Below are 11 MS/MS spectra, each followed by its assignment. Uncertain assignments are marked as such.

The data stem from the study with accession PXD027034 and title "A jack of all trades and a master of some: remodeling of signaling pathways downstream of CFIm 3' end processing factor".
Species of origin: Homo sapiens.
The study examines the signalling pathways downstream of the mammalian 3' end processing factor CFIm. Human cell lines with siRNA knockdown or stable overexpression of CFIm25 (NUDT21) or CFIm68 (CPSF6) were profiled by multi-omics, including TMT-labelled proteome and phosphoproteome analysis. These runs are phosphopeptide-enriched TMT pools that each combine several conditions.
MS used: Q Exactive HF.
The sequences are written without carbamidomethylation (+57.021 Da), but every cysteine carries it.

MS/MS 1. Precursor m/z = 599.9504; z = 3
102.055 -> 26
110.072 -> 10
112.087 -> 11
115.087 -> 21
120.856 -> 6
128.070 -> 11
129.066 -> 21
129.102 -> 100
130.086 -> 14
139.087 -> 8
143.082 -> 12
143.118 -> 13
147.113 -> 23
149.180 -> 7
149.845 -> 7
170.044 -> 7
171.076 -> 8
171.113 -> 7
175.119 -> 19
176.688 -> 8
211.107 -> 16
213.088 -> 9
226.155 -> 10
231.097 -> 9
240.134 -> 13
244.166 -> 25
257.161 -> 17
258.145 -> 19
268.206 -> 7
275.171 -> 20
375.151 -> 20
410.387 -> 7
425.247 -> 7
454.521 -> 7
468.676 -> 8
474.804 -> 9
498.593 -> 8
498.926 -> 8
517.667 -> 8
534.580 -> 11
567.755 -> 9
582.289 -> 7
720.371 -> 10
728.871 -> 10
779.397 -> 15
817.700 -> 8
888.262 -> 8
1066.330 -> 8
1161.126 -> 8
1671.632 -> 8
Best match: unassigned

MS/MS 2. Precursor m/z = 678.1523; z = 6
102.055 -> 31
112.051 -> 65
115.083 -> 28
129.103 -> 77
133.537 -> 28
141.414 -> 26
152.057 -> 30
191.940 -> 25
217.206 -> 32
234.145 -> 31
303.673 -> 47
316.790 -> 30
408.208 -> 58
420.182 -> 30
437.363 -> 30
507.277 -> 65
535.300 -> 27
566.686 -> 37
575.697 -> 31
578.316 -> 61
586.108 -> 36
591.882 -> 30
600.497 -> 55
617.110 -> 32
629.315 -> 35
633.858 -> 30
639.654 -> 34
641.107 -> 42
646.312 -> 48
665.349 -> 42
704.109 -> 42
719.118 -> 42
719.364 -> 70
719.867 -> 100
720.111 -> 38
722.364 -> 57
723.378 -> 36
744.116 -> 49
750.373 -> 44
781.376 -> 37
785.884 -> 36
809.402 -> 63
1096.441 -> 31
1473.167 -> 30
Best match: no reliable match

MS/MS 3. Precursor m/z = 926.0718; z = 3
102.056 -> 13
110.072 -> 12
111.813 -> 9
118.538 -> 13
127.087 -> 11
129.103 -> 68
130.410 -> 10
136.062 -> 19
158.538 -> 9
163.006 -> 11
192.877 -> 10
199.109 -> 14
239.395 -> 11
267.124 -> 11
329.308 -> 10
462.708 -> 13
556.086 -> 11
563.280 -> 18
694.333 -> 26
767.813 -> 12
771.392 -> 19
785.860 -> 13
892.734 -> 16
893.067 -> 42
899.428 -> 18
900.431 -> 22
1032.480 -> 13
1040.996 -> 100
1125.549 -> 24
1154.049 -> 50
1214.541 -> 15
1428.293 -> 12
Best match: unknown

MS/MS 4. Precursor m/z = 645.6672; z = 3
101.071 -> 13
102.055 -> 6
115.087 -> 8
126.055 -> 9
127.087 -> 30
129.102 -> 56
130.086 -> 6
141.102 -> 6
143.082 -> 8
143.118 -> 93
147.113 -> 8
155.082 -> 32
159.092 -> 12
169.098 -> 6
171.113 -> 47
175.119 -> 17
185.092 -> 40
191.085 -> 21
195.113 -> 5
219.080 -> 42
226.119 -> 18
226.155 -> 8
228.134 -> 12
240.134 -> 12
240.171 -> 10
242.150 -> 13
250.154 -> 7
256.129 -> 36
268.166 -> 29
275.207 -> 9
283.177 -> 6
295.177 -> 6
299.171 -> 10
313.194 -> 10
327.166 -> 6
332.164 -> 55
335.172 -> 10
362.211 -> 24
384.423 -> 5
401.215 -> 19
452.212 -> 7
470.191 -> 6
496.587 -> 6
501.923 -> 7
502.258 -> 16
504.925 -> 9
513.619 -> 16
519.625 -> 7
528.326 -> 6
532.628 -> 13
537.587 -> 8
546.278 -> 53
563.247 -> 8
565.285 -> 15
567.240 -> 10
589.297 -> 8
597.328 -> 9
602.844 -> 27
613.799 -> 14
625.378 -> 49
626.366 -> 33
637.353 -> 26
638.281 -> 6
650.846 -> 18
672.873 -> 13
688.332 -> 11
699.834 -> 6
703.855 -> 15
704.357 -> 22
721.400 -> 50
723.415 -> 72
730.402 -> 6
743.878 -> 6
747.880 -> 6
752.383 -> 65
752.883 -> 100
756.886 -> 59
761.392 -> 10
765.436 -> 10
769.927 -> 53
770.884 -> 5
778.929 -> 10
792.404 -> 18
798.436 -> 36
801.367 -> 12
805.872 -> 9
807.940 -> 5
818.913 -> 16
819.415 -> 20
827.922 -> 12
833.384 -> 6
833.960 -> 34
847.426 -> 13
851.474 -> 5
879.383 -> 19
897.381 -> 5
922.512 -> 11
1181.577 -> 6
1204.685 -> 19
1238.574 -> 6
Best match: GLAGPPAS(ph)PGKAQPPKPER, 0.99
Fragment assignments:
mz,ion
101.071,imm Q
102.055,imm E
143.118,a2
171.113,b2
175.119,y1
226.119,int(AGP)
242.150,b3
283.177,int(PGK)
299.171,b4
362.211,y6^2+
401.215,y3
565.285,y16^3+
602.844,y11^2+
626.366,y5
637.353,y12-H3PO4^2+
672.873,y13-H3PO4^2+
721.400,y14-H3PO4^2+
723.415,y6
769.927,y15-H3PO4^2+
798.436,y16-H3PO4^2+
818.913,y15^2+
819.415,y15^2+ M+1
833.960,y17-H3PO4^2+
847.426,y16^2+
851.474,y7
922.512,y8
1204.685,y11

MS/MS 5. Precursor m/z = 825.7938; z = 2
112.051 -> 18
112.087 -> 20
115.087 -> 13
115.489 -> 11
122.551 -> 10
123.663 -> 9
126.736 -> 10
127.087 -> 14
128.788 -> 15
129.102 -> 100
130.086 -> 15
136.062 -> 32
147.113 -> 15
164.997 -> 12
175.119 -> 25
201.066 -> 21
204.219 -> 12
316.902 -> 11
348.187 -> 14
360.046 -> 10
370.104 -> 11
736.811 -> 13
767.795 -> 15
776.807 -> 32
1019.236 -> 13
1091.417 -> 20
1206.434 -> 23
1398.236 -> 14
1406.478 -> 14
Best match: no confident match

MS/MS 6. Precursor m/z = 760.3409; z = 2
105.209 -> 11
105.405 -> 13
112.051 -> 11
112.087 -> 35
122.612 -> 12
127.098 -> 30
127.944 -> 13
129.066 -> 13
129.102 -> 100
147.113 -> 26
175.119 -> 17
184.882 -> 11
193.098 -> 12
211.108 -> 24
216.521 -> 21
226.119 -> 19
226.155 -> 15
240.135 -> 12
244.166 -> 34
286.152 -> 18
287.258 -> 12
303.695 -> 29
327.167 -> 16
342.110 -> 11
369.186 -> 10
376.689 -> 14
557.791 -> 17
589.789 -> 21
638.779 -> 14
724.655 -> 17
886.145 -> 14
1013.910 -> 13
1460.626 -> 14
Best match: no reliable match

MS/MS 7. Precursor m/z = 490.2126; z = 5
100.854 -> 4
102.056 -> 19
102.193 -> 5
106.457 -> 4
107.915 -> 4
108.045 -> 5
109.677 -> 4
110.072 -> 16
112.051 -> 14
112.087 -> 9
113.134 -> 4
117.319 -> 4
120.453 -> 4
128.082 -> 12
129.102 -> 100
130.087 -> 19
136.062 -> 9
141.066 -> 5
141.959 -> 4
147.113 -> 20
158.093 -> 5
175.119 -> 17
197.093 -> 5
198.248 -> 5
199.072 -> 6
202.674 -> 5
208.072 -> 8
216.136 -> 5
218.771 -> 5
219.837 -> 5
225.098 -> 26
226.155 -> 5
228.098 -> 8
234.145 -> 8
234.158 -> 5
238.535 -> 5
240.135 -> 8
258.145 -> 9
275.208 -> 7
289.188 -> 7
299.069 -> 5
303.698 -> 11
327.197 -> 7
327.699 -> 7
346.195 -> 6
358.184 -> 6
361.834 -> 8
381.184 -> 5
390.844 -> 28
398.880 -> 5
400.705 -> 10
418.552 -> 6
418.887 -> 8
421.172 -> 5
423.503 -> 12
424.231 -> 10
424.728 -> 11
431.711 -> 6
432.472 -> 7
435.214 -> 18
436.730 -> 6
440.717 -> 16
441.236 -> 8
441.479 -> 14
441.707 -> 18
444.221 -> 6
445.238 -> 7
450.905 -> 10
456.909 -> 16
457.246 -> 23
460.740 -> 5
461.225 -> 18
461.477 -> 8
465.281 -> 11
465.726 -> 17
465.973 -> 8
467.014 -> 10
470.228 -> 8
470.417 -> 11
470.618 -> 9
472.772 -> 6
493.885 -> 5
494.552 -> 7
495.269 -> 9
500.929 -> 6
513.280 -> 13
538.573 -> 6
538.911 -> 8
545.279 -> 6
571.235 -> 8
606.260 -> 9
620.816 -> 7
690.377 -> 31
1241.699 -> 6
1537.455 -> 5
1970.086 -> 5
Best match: none found

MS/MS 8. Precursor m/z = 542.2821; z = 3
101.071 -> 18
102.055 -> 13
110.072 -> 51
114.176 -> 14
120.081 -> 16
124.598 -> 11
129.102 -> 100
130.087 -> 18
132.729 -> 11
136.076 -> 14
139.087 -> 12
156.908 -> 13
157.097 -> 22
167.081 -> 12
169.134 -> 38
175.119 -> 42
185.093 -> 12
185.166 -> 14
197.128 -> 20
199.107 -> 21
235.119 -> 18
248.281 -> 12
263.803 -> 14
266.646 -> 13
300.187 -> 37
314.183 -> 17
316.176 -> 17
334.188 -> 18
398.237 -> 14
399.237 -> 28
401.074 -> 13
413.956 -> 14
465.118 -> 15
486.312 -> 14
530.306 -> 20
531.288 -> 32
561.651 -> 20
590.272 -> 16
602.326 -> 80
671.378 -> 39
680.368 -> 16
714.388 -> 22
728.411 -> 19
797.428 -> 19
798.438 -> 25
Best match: no reliable match

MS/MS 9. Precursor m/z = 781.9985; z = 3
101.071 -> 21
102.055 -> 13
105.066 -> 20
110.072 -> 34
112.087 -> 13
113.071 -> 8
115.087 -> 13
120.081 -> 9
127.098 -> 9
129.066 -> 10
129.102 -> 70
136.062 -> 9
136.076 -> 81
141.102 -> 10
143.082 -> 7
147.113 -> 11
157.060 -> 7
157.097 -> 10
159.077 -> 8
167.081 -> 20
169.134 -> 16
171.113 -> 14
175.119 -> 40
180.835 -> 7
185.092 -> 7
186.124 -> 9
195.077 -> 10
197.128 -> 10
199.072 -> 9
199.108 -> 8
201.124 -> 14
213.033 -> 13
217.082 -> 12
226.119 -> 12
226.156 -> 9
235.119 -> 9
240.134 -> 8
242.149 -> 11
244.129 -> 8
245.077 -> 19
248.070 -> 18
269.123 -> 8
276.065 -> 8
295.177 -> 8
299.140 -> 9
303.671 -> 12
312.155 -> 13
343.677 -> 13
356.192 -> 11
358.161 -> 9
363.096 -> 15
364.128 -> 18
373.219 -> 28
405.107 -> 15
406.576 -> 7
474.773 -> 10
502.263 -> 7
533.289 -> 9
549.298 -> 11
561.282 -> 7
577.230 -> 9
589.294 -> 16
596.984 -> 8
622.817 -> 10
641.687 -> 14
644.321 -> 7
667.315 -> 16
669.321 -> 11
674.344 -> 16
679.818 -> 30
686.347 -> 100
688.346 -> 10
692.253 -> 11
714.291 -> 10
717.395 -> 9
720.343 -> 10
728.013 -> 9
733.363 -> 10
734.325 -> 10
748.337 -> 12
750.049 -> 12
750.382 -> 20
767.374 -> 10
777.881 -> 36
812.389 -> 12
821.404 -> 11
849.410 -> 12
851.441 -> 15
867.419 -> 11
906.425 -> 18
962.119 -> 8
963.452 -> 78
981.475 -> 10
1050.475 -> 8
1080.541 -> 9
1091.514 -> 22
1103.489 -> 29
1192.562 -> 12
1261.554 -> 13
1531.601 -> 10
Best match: SCDELSPVS(ph)PTQGGYPSEPTR, 0.95
Fragment assignments:
mz,ion
101.071,imm Q
102.055,imm E
112.087,imm R-NH3
136.076,imm Y
175.119,y1
248.070,b2
343.677,y6^2+
356.192,y3-NH3
358.161,int(DEL)
363.096,b3
364.128,int(PVS(ph))
373.219,y3
405.107,int(CDE)
502.263,y4
589.294,y5
669.321,y6-NH3
679.818,y13-H3PO4^2+
686.347,y6
692.253,b6
777.881,y15-H3PO4^2+
821.404,y16-H3PO4^2+
849.410,y7
906.425,y8
963.452,y9
1091.514,y10
1192.562,y11

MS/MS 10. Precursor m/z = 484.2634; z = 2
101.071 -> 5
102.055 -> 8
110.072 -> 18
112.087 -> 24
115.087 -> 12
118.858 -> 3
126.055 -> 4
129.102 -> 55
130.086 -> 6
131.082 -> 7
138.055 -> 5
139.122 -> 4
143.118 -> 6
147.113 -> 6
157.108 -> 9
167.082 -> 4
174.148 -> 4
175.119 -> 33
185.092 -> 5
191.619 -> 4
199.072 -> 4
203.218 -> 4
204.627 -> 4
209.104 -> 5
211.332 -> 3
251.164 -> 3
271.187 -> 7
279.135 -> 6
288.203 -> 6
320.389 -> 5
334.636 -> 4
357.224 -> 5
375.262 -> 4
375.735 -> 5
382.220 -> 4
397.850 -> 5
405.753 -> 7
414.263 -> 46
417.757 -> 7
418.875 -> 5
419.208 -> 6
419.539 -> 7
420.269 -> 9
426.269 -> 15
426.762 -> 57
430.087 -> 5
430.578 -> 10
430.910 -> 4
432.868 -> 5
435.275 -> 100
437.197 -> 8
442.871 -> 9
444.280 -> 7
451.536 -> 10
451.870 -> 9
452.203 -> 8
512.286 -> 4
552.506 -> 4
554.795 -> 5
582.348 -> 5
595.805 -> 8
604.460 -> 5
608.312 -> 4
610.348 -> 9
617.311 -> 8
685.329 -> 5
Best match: RRLSS(ph)LR, 0.85 / RRLS(ph)SLR, 0.10
The peaks do not settle the modification site.
Fragment assignments for the leading candidate:
mz,ion
112.087,imm R-NH3
157.108,y1-H2O
175.119,y1
288.203,y2
357.224,y3-H3PO4
435.275,p-H3PO4^2+
437.197,y3-H2O
582.348,b5-H3PO4

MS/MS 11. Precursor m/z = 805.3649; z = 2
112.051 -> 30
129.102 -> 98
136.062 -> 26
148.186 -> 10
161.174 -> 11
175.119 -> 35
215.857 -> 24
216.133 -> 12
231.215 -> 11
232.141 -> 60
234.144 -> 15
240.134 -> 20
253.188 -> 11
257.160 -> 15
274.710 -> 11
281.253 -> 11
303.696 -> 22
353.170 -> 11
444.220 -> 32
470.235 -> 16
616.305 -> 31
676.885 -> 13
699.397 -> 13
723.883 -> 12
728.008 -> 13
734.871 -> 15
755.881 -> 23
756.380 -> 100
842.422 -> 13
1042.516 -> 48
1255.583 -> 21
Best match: none found